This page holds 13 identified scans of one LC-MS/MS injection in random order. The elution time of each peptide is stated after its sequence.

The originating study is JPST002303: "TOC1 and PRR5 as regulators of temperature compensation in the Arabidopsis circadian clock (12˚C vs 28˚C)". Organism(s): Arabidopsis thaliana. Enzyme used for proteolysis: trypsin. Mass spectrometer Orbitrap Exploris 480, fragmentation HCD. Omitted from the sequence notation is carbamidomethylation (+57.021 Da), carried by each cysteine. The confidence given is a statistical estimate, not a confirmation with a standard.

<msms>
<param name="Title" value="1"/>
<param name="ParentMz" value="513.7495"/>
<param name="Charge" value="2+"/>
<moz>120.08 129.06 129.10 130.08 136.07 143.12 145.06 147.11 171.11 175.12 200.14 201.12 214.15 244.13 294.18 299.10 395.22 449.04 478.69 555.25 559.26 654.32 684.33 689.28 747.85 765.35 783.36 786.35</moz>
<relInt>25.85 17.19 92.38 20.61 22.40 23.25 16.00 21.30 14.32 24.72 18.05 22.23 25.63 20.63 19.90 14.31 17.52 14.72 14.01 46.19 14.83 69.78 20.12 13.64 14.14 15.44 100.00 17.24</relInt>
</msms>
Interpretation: SGVEVCTFK 99%
Fragment assignments:
y1	147.11
y2	294.18
y3	395.22
y4	555.25
y5	654.32
y6	783.36
b2	145.06
b3	244.13
y1-18	129.10
y1-17	130.08
y6-18	765.35
F immonium	120.08
Elution time: 32.1 minutes

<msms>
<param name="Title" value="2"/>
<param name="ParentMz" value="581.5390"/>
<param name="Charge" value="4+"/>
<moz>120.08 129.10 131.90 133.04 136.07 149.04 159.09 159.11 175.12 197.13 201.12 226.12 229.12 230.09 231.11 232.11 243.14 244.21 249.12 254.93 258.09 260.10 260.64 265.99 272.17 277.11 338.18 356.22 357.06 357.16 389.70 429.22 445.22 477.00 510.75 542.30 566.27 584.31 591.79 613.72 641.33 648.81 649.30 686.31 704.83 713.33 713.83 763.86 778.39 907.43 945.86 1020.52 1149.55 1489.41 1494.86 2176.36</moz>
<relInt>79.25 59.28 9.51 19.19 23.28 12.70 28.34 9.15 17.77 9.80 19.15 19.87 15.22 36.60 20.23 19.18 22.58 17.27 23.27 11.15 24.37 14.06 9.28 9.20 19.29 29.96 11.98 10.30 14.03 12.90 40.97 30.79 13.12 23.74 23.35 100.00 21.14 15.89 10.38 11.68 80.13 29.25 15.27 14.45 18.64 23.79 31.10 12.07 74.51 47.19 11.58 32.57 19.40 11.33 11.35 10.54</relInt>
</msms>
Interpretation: NKWIPCVEFELEHGFVYR 99%
Fragment assignments:
y1	175.12
y2	338.18
y4	584.31
y5	641.33
y6	778.39
y6^2	389.70
y7	907.43
y8	1020.52
y8^2	510.75
y9	1149.55
y10^2	648.81
y11^2	713.33
b2	243.14
b3	429.22
b4	542.30
y7-18^2	445.22
y9-18^2	566.27
b2-17	226.12
int(VE-28)	201.12
int(VE)	229.12
int(PC-28)	230.09
int(CV-28)	232.11
int(EF-28)	249.12
int(PC)	258.09
int(CV)	260.10
int(EF)	277.11
F immonium	120.08
C(cam) immonium	133.04
Y immonium	136.07
W immonium	159.09
y11^2 isotope	713.83
Elution time: 82.8 minutes

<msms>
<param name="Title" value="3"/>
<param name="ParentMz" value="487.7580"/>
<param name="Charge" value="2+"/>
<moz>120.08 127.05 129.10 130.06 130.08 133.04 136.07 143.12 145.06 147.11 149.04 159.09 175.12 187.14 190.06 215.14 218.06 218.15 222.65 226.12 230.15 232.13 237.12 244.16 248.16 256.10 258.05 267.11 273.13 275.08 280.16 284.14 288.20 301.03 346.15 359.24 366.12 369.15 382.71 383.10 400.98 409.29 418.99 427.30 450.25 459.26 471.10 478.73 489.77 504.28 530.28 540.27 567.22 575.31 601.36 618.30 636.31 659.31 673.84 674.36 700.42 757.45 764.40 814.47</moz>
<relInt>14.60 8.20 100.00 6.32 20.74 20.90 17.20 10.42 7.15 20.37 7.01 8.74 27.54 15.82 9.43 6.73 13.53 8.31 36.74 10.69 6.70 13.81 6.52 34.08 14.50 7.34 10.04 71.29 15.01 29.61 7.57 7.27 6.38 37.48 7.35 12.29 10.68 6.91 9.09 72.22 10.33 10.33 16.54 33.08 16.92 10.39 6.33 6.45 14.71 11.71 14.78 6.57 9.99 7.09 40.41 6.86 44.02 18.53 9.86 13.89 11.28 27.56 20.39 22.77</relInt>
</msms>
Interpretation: CGGVLEAIR 99%
Fragment assignments:
y1	175.12
y2	288.20
y3	359.24
y5	601.36
y6	700.42
y7	757.45
y8	814.47
b2	218.06
b3	275.08
a1	133.04
a2	190.06
Elution time: 39.8 minutes

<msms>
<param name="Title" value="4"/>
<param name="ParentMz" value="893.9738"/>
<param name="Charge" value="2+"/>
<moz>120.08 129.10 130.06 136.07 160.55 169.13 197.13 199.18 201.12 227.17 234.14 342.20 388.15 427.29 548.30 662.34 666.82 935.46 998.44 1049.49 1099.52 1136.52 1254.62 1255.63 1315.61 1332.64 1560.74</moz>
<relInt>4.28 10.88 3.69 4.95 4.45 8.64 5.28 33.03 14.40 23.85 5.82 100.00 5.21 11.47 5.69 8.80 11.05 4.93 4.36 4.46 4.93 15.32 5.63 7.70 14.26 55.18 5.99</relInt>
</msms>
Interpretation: LIDIPVSNCLNSNISK 99%
Fragment assignments:
y2	234.14
y5	548.30
y6	662.34
y8	935.46
y9	1049.49
y10	1136.52
y12	1332.64
y12^2	666.82
y14	1560.74
b2	227.17
b3	342.20
y1-18	129.10
y12-17	1315.61
a2	199.18
int(PV-28)	169.13
int(PV)	197.13
int(IS)	201.12
Elution time: 69.9 minutes

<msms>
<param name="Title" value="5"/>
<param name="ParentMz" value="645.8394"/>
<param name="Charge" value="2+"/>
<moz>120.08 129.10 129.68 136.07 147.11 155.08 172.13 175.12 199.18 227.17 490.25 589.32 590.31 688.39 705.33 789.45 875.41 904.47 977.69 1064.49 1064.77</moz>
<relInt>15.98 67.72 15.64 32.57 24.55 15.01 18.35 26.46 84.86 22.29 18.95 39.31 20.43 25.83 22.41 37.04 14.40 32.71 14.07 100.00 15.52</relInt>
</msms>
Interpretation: LLCDTVVESVR 99%
Fragment assignments:
y1	175.12
y4	490.25
y5	589.32
y6	688.39
y7	789.45
y8	904.47
y9	1064.49
b2	227.17
a2	199.18
Elution time: 51.6 minutes

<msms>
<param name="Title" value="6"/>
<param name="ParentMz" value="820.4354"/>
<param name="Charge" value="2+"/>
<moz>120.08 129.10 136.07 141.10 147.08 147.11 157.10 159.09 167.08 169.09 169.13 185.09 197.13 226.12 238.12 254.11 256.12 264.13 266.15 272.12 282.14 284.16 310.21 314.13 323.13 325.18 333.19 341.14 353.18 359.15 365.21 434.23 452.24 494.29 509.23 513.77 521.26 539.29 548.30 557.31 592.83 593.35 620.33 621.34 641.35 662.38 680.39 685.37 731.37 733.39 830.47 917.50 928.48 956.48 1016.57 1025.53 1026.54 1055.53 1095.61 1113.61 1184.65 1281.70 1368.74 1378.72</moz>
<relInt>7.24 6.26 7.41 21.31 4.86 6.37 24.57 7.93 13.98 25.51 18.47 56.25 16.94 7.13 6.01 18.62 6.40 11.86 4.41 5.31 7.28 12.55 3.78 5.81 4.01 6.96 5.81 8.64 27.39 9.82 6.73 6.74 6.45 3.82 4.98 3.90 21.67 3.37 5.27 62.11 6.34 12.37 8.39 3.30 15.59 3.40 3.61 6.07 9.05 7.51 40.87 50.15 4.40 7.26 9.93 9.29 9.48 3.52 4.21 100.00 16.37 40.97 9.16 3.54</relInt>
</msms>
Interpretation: SSPSPAPVSPLVSTWK 99%
Fragment assignments:
y1	147.11
y2	333.19
y3	434.23
y4	521.26
y5	620.33
y7	830.47
y8	917.50
y9	1016.57
y10	1113.61
y10^2	557.31
y11	1184.65
y11^2	592.83
y12	1281.70
y12^2	641.35
y13	1368.74
y14^2	733.39
b3	272.12
b4	359.15
y1-18	129.10
y10-18	1095.61
y10-18^2	548.30
b3-18	254.11
b4-18	341.14
b6-18	509.23
a2	147.08
int(PA-28)	141.10
int(SP-28)	157.10
int(SP-18)	167.08
int(PA)	169.09
int(PV-28)	169.13
int(SP)	185.09
int(PV)	197.13
int(SPA-18)	238.12
int(SPA)	256.12
int(PSP-18)	264.13
int(PAP)	266.15
int(PSP)	282.14
int(PVS)	284.16
int(PLV)	310.21
int(PSPA)	353.18
int(PAPV)	365.21
int(PAPVS)	452.24
int(PVSPL)	494.29
W immonium	159.09
Elution time: 65.5 minutes

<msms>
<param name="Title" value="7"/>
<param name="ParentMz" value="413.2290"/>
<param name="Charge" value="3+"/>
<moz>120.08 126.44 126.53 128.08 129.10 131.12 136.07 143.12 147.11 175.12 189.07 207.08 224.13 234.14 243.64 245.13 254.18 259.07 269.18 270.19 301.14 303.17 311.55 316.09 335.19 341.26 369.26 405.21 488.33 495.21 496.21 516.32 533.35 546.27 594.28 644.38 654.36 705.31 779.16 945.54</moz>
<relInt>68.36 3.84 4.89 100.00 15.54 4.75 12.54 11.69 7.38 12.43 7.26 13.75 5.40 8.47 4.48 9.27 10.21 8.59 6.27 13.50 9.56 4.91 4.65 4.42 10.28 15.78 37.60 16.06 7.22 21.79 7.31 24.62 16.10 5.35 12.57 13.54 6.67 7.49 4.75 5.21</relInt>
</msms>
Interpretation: RLVFQVCTSK 99%
Fragment assignments:
y1	147.11
y2	234.14
y3	335.19
y4	495.21
y5	594.28
b2	270.19
b3	369.26
b4	516.32
b5	644.38
b9^2	546.27
y1-18	129.10
y6-17	705.31
a3	341.26
a4	488.33
F immonium	120.08
Elution time: 36.2 minutes

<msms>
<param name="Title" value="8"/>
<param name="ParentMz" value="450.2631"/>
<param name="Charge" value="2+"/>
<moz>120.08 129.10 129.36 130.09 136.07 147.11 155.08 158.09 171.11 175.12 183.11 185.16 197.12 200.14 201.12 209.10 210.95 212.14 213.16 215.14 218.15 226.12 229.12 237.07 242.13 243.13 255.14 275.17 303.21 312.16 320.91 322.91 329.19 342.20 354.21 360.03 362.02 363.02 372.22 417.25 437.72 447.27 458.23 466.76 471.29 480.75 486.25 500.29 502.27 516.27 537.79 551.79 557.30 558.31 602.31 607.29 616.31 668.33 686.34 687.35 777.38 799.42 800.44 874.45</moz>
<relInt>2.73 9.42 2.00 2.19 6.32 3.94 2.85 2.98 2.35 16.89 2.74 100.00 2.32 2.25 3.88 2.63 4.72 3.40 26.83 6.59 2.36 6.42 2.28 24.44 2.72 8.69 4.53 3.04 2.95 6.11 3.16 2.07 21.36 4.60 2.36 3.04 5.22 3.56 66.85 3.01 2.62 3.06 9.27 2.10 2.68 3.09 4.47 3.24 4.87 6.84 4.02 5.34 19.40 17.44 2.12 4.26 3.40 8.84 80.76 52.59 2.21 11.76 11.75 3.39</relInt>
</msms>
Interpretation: VLESVPGAK 99%
Fragment assignments:
y1	147.11
y2	218.15
y3	275.17
y4	372.22
y5	471.29
y6	558.31
y7	687.35
y8	800.44
b2	213.16
b3	342.20
y1-18	129.10
y1-17	130.09
y2-18	200.14
y2-17	201.12
y4-18	354.21
a2	185.16
int(PGA)	226.12
Elution time: 25.4 minutes

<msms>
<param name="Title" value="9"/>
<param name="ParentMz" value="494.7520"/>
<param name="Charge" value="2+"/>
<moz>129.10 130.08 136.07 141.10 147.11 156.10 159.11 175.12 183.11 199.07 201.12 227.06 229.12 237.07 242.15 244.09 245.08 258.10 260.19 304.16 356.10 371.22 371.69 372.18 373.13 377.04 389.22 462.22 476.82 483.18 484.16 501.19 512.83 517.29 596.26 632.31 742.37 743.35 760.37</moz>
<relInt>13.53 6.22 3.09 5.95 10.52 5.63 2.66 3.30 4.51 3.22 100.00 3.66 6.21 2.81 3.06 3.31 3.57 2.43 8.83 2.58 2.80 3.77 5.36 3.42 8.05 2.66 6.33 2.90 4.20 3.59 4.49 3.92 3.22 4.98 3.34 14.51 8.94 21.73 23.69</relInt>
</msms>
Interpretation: DIQDEQLK 95%
Fragment assignments:
y1	147.11
y2	260.19
y4	517.29
y5	632.31
y6	760.37
b2	229.12
y1-18	129.10
y1-17	130.08
y3-17	371.22
y6-18	742.37
y6-17	743.35
y6-18^2	371.69
y6-17^2	372.18
a2	201.12
int(IQ)	242.15
int(QD)	244.09
int(EQ)	258.10
int(QDE)	373.13
int(QDEQ)	501.19
Elution time: 23.7 minutes

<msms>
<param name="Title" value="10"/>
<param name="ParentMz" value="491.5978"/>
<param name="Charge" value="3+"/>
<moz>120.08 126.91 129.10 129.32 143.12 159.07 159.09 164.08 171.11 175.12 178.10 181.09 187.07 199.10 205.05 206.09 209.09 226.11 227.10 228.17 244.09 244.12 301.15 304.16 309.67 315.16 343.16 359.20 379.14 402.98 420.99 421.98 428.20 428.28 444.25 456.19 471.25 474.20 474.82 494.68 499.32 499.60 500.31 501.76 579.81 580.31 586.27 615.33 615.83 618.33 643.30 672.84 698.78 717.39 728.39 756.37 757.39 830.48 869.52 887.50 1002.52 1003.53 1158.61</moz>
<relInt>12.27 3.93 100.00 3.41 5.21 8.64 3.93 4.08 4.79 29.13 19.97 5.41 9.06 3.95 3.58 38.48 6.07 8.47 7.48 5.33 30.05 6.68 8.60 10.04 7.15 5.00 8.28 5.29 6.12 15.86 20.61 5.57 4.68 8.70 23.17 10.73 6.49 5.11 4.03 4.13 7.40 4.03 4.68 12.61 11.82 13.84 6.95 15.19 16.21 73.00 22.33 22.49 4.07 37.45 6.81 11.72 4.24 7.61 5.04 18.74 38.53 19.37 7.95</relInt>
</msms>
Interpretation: KDAGVDGLVKWER 99%
Fragment assignments:
y1	175.12
y2	304.16
y4	618.33
y4^2	309.67
y5	717.39
y5^2	359.20
y6	830.48
y7	887.50
y7^2	444.25
y8	1002.52
y8^2	501.76
y10	1158.61
y10^2	579.81
y11^2	615.33
y12^2	672.84
b2	244.12
b3	315.16
b5	471.25
b6	586.27
b7	643.30
b8	756.37
y4-17^2	301.15
b2-18	226.11
b2-17	227.10
a8	728.39
int(GL-28)	143.12
int(DA-28)	159.07
int(GL)	171.11
int(DA)	187.07
int(VK)	228.17
int(DAG)	244.09
int(DAGV)	343.16
W immonium	159.09
y10^2 isotope	580.31
y11^2 isotope	615.83
Elution time: 43.6 minutes

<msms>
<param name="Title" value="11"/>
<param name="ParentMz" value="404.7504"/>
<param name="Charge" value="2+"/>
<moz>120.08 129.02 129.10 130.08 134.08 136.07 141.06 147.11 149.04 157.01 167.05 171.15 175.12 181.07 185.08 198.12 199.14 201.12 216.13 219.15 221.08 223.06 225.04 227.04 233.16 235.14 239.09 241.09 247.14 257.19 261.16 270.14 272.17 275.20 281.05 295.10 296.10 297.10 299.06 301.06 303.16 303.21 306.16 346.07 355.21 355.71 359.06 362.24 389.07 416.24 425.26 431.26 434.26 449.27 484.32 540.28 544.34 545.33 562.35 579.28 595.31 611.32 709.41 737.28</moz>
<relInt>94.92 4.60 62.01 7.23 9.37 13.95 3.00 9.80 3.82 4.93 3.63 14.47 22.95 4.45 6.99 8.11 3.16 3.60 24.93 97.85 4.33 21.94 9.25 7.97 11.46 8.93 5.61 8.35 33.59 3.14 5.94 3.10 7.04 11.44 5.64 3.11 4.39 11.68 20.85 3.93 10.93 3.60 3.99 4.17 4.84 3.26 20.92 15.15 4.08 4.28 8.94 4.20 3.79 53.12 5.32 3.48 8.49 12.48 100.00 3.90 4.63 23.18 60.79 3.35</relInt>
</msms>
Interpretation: VFLSSKK 99%
Fragment assignments:
y1	147.11
y2	275.20
y3	362.24
y4	449.27
y5	562.35
y6	709.41
y6^2	355.21
b2	247.14
y1-18	129.10
y1-17	130.08
y2-18	257.19
y4-18	431.26
y4-18^2	216.13
y5-18	544.34
a2	219.15
int(LS)	201.12
int(FL-28)	233.16
int(FL)	261.16
int(SSK)	303.16
int(LSSK)	416.24
F immonium	120.08
Elution time: 6.1 minutes

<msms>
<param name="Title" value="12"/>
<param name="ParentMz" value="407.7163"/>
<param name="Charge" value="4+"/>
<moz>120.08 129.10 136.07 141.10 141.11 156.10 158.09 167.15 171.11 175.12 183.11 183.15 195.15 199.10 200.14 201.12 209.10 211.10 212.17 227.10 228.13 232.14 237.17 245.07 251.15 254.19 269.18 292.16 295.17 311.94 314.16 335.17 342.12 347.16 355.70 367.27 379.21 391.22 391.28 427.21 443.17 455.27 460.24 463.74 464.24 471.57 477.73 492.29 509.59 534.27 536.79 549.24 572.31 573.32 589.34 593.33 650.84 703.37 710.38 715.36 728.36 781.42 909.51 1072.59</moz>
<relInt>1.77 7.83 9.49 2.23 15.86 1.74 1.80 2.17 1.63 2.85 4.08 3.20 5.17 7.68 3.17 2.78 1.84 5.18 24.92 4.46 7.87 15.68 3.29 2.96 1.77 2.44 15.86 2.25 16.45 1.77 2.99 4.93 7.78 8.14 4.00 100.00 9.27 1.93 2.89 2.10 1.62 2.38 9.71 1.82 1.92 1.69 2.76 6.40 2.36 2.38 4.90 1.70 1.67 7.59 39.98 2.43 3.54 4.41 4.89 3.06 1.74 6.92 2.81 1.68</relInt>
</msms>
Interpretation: TPEDIYKAHLLDGR 99%
Fragment assignments:
y1	175.12
y2	232.14
y3	347.16
y4	460.24
y5	573.32
y6	710.38
y6^2	355.70
y7	781.42
y7^2	391.22
y8	909.51
y9^2	536.79
y10^2	593.33
y11^2	650.84
y12^2	715.36
y13^3	509.59
b2	199.10
b4	443.17
y1-17	158.09
a2	171.11
int(PED)	342.12
Y immonium	136.07
Elution time: 45.3 minutes

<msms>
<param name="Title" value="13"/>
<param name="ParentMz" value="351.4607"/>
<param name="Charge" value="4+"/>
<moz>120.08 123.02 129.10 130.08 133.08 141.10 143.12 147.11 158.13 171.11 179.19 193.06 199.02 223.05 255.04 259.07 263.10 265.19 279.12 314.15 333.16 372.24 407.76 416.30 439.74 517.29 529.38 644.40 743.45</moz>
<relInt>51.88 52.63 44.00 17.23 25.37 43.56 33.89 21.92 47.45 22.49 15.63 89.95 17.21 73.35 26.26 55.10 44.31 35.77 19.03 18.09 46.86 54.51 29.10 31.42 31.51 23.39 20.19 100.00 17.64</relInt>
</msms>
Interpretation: NKFQAAVDILRK 99%
Fragment assignments:
y1	147.11
y3	416.30
y4	529.38
y4^2	265.19
y5	644.40
y6^2	372.24
y7^2	407.76
y1-18	129.10
y1-17	130.08
F immonium	120.08
Elution time: 45.9 minutes